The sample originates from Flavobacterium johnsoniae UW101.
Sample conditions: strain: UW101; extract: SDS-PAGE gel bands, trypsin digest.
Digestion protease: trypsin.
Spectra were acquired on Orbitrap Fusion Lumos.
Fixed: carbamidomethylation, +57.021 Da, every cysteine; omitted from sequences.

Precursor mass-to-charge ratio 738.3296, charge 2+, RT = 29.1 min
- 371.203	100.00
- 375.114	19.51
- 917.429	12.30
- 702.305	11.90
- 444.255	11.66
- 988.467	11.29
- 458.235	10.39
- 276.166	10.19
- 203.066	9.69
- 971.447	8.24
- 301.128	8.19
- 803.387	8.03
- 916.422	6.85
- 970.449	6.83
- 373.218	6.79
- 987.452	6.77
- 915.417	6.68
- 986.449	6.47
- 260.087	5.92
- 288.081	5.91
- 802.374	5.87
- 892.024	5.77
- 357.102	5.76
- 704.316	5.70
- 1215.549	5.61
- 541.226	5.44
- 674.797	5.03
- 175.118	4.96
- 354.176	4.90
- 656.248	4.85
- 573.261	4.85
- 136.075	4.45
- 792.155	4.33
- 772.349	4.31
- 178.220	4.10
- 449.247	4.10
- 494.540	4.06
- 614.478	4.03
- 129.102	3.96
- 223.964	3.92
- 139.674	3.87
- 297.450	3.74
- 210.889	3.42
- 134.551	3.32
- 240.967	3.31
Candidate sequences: unidentified